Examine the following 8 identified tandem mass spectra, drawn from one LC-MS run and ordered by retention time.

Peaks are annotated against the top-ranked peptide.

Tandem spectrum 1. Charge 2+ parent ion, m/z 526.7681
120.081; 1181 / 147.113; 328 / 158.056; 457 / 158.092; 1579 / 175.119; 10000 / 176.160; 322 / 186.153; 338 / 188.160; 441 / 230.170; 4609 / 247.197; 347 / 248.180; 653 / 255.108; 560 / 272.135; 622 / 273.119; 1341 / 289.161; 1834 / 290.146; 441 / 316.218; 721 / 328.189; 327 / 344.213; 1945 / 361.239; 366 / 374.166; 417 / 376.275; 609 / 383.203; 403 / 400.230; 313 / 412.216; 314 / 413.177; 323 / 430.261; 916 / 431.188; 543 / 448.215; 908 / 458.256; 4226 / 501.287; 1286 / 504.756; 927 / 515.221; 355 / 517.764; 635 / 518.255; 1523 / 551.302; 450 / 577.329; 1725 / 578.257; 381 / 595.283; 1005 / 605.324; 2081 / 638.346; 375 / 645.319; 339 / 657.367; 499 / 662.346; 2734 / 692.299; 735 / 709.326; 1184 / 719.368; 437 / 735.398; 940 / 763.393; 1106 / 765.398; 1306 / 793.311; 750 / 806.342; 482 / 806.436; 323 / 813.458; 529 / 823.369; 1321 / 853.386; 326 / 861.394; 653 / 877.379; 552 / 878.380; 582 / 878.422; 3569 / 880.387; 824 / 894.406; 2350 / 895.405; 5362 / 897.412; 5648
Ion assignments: 175.12 y1 +R | 290.15 y2 +D | 448.22 y4 +GT | 595.28 y5 +F | 709.33 y6 +N | 344.21 b1 +[+229.1629]-N | 458.26 b2 +N | 605.32 b3 +F | 662.35 b4 +G | 763.39 b5 +T | 878.42 b6 +D | 158.09 y1-NH3 | 272.14 y2-H2O | 273.12 y2-NH3 | 374.17 y3-NH3 | 431.19 y4-NH3 | 578.26 y5-NH3 | 692.30 y6-NH3 | 645.32 b4-NH3 | 861.39 b6-NH3 | 316.22 a1 | 430.26 a2 | 577.33 a3 | 735.40 a5 | 517.76 precursor-H2O 2+ | 518.26 precursor-NH3 2+ | 120.08 immonium F | 230.17 tag ion
Candidate peptides:
#1 [+229.1629]-NNFGTDR, 0.99

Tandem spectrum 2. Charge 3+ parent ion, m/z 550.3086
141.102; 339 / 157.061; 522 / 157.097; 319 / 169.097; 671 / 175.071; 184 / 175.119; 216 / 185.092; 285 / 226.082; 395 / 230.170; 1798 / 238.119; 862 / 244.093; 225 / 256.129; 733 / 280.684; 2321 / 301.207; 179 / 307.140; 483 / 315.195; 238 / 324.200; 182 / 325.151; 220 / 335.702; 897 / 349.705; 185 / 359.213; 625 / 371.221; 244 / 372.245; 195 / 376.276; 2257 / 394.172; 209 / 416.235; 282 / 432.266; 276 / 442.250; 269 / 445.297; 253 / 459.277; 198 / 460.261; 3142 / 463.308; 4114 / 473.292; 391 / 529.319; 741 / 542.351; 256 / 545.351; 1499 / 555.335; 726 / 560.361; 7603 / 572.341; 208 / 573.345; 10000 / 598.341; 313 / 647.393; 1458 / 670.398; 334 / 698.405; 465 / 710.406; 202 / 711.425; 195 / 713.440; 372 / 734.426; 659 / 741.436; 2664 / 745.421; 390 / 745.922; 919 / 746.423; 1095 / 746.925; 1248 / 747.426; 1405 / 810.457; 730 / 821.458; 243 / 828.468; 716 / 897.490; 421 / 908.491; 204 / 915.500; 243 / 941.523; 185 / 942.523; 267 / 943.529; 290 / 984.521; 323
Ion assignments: 376.28 y1 +K[+229.1629] | 463.31 y2 +S | 560.36 y3 +P | 280.68 y3 2+ | 647.39 y4 +S | 324.20 y4 2+ | 734.43 y5 +S | 821.46 y6 +S | 908.49 y7 +S | 359.21 b1 +[+229.1629]-E | 460.26 b2 +T | 573.35 b3 +I | 670.40 b4 +P | 741.44 b5 +A | 828.47 b6 +S | 915.50 b7 +S | 445.30 y2-H2O | 542.35 y3-H2O | 315.20 y4-H2O 2+ | 442.25 b2-H2O | 555.34 b3-H2O | 810.46 b6-H2O | 897.49 b7-H2O | 984.52 b8-H2O | 432.27 a2 | 545.35 a3 | 713.44 a5 | 141.10 internal-PA-CO | 157.06 internal-SS-H2O | 157.10 internal-SP-CO | 169.10 internal-PA | 175.07 internal-SS | 185.09 internal-SP | 238.12 internal-PAS-H2O | 256.13 internal-PAS | 230.17 tag ion
Candidate peptides:
#1 [+229.1629]-ETIPASSSSPSK[+229.1629], 0.99

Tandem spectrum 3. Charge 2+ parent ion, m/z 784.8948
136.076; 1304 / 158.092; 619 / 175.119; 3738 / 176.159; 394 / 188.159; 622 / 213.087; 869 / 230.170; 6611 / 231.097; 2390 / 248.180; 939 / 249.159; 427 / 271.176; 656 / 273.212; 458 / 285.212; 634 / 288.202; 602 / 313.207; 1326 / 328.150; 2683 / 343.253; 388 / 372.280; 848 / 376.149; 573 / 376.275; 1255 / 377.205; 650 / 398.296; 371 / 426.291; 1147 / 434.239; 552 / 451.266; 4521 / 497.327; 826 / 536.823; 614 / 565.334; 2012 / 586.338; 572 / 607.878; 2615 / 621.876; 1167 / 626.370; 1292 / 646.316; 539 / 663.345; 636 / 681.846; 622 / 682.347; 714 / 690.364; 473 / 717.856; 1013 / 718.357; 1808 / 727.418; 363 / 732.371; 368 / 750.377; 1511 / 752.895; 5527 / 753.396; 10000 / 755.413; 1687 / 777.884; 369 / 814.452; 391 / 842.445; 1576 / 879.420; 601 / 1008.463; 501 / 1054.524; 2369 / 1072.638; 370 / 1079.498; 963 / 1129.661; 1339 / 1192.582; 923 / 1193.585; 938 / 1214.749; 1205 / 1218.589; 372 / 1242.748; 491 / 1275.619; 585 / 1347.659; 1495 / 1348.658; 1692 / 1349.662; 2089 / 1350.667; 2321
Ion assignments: 175.12 y1 +R | 288.20 y2 +L | 451.27 y3 +Y | 663.35 y5 +PD | 750.38 y6 +S | 879.42 y7 +E | 1008.46 y8 +E | 1079.50 y9 +A | 1192.58 y10 +L | 377.21 b1 +[+229.1629]-M[+15.9949] | 690.36 b4 +LAE | 158.09 y1-NH3 | 271.18 y2-NH3 | 434.24 y3-NH3 | 646.32 y5-NH3 | 732.37 y6-H2O | 426.29 b2-CH4SO | 497.33 b3-CH4SO | 626.37 b4-CH4SO | 755.41 b5-CH4SO | 842.45 b6-CH4SO | 1054.52 b8-CH4SO | 752.90 precursor-CH4SO 2+ | 376.15 internal-PDY | 136.08 immonium Y | 230.17 tag ion | 753.40 precursor-CH4SO 2+ iso1 | 1193.59 y10 iso1
Candidate peptides:
#1 [+229.1629]-M[+15.9949]LAEESPDYLR, 0.99

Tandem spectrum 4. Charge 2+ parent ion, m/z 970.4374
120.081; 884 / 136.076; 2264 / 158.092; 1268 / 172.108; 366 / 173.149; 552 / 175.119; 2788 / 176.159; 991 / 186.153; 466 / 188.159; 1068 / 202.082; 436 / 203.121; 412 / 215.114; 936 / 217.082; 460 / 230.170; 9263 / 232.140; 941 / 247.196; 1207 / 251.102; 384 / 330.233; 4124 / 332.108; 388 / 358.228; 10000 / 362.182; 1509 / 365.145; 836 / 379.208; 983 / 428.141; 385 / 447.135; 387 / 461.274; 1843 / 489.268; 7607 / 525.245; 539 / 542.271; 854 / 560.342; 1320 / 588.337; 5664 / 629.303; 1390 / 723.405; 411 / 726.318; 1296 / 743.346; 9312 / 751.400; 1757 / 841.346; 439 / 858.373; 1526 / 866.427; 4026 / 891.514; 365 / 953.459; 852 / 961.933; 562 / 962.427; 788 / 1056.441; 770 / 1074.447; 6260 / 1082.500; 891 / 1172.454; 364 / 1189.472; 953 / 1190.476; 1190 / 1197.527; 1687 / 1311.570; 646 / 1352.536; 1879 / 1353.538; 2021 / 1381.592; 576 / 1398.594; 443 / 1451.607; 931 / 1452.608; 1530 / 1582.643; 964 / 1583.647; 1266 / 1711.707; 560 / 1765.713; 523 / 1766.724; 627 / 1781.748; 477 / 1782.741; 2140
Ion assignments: 175.12 y1 +R | 232.14 y2 +G | 379.21 y3 +F | 542.27 y4 +Y | 629.30 y5 +S | 743.35 y6 +N | 858.37 y7 +D | 1074.45 y9 +SE | 1189.47 y10 +D | 1352.54 y11 +Y | 1451.61 y12 +V | 1582.64 y13 +M | 358.23 b1 +[+229.1629]-Q | 489.27 b2 +M | 588.34 b3 +V | 751.40 b4 +Y | 866.43 b5 +D | 953.46 b6 +S | 1082.50 b7 +E | 1197.53 b8 +D | 1311.57 b9 +N | 1398.59 b10 +S | 158.09 y1-NH3 | 215.11 y2-NH3 | 362.18 y3-NH3 | 525.25 y4-NH3 | 841.35 y7-NH3 | 1056.44 y9-H2O | 1172.45 y10-NH3 | 330.23 a1 | 461.27 a2 | 560.34 a3 | 723.41 a4 | 202.08 internal-NS | 217.08 internal-SE | 251.10 internal-SY | 332.11 internal-DSE | 365.15 internal-NSY | 447.14 internal-DSED | 120.08 immonium F | 136.08 immonium Y | 230.17 tag ion | 1190.48 y10 iso1 | 1353.54 y11 iso1 | 1452.61 y12 iso1 | 1583.65 y13 iso1
Candidate peptides:
#1 [+229.1629]-QMVYDSEDNSYFGR, 0.99

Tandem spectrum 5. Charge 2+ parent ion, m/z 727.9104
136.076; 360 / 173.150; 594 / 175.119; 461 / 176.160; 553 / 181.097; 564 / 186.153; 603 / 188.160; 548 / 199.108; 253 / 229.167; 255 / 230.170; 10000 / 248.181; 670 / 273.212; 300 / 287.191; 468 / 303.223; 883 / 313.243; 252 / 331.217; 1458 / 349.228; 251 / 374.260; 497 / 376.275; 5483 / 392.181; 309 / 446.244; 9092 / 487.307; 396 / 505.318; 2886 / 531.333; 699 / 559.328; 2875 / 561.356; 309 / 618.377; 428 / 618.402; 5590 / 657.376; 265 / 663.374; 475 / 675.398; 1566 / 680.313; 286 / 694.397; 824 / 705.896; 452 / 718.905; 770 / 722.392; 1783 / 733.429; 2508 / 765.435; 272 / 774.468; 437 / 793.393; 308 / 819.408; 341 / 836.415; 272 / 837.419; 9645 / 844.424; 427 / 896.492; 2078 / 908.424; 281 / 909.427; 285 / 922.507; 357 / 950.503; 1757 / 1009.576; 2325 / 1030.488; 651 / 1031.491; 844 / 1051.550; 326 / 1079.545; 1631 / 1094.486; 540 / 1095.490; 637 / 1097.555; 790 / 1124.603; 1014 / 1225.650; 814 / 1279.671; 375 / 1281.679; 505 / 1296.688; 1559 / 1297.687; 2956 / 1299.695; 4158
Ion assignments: 376.28 y1 +K[+229.1629] | 505.32 y2 +E | 618.40 y3 +I | 733.43 y4 +D | 896.49 y5 +Y | 1009.58 y6 +L | 1124.60 y7 +D | 331.22 b1 +[+229.1629]-T | 446.24 b2 +D | 559.33 b3 +L | 722.39 b4 +Y | 837.42 b5 +D | 950.50 b6 +I | 1079.55 b7 +E | 487.31 y2-H2O | 819.41 b5-H2O | 303.22 a1 | 531.33 a3 | 694.40 a4 | 922.51 a6 | 1051.55 a7 | 718.91 precursor-H2O 2+ | 392.18 internal-DLY | 136.08 immonium Y | 230.17 tag ion
Candidate peptides:
#1 [+229.1629]-TDLYDIEK[+229.1629], 0.99

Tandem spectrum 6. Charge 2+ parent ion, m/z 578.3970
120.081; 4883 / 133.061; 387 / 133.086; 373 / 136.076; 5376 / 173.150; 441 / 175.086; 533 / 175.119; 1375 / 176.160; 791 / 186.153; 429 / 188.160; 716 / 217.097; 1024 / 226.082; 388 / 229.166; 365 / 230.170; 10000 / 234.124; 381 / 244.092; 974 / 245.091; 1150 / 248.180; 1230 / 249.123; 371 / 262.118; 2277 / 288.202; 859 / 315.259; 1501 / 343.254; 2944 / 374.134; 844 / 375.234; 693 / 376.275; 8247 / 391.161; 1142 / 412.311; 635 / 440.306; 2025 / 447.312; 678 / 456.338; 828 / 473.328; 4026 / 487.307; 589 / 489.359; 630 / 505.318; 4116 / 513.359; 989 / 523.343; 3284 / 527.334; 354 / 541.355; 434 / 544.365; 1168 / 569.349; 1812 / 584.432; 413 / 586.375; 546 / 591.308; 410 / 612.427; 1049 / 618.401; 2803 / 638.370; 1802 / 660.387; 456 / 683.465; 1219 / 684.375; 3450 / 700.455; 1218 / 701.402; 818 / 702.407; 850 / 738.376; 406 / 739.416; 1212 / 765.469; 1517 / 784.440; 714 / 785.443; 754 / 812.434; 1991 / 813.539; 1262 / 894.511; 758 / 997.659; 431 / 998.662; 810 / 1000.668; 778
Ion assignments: 376.28 y1 +K[+229.1629] | 473.33 y2 +P | 544.37 y3 +A | 700.46 y5 +GV | 813.54 y6 +L | 343.25 b1 +[+229.1629]-I | 456.34 b2 +L | 513.36 b3 +G | 612.43 b4 +V | 683.47 b5 +A | 527.33 y3-NH3 | 315.26 a1 | 584.43 a4 | 230.17 tag ion
Candidate peptides:
#1 [+229.1629]-ILGVAPK[+229.1629], 0.99

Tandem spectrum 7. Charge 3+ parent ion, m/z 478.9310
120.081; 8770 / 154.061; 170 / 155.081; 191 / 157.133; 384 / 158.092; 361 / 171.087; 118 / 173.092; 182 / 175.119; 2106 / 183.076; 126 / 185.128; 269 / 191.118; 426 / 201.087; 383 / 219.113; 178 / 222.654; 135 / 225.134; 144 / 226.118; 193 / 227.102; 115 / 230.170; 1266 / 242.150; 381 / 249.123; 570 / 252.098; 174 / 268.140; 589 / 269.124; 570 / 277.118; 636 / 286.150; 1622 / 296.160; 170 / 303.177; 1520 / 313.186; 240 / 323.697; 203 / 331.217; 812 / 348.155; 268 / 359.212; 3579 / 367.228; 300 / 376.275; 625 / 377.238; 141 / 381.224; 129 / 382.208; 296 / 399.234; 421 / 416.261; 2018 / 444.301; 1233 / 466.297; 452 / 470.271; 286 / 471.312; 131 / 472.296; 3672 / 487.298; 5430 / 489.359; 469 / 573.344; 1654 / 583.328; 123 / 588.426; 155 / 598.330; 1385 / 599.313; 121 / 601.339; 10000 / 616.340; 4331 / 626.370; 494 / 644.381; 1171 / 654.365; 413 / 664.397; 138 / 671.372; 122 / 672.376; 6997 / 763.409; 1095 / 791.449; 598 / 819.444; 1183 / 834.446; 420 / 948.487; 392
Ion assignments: 175.12 y1 +R | 303.18 y2 +Q | 416.26 y3 +L | 487.30 y4 +A | 616.34 y5 +E | 763.41 y6 +F | 382.21 y6 2+ | 834.45 y7 +A | 359.21 b1 +[+229.1629]-E | 472.30 b2 +I | 601.34 b3 +E | 672.38 b4 +A | 819.44 b5 +F | 948.49 b6 +E | 158.09 y1-NH3 | 286.15 y2-NH3 | 399.23 y3-NH3 | 470.27 y4-NH3 | 598.33 y5-H2O | 599.31 y5-NH3 | 583.33 b3-H2O | 654.37 b4-H2O | 331.22 a1 | 444.30 a2 | 573.34 a3 | 644.38 a4 | 791.45 a5 | 157.13 internal-AL-CO | 173.09 internal-EA-CO | 183.08 internal-EA-H2O | 185.13 internal-AL | 191.12 internal-AF-CO | 201.09 internal-EA | 219.11 internal-AF | 242.15 internal-LQ | 249.12 internal-FE-CO | 277.12 internal-FE | 313.19 internal-ALQ | 348.16 internal-EAF | 120.08 immonium F | 230.17 tag ion
Candidate peptides:
#1 [+229.1629]-EIEAFEALQR, 0.99

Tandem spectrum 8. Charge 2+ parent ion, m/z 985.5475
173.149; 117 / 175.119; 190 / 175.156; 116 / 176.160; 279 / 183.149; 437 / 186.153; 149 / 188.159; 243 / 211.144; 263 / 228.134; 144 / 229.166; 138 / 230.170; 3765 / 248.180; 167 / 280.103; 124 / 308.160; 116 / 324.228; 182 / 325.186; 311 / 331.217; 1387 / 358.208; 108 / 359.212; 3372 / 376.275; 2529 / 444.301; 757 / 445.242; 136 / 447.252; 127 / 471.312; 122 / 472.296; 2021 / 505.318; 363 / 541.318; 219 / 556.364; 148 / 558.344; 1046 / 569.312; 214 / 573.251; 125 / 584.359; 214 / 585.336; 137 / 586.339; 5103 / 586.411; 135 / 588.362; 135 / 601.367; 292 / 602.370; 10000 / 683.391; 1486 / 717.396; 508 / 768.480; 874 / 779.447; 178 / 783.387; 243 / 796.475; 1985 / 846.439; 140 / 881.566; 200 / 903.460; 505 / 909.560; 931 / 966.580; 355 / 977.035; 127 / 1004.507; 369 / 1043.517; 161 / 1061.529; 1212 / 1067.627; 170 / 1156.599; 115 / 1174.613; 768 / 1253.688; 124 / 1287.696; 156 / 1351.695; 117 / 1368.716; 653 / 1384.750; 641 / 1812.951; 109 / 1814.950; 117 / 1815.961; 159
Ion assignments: 376.28 y1 +K[+229.1629] | 505.32 y2 +E | 602.37 y3 +P | 717.40 y4 +D | 846.44 y5 +E | 903.46 y6 +G | 1004.51 y7 +T | 1061.53 y8 +G | 1174.61 y9 +L | 1287.70 y10 +I | 1384.75 y11 +P | 359.21 b1 +[+229.1629]-E | 472.30 b2 +L | 586.34 b3 +N | 683.39 b4 +P | 796.48 b5 +I | 909.56 b6 +L | 966.58 b7 +G | 1067.63 b8 +T | 1253.69 b10 +GE | 1368.72 b11 +D | 584.36 y3-H2O | 1043.52 y8-H2O | 1156.60 y9-H2O | 569.31 b3-NH3 | 779.45 b5-NH3 | 1351.70 b11-NH3 | 331.22 a1 | 444.30 a2 | 558.34 a3 | 768.48 a5 | 881.57 a6 | 977.04 precursor-NH3 2+ | 183.15 internal-PI-CO | 211.14 internal-PI | 228.13 internal-LN | 324.23 internal-PIL | 325.19 internal-LNP | 230.17 tag ion
Candidate peptides:
#1 [+229.1629]-ELNPILGTGEDPEK[+229.1629], 0.99

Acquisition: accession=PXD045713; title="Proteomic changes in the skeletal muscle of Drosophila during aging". The sample was taken from Drosophila melanogaster. Recorded for this sample: run type: fraction series; strain: w1118; material: thorax (skeletal muscle), male; mixed conditions: age 1 week and 8 weeks; fraction: 10. Cleavage enzyme: trypsin. Fragmentation by HCD; spectra measured on Orbitrap Fusion.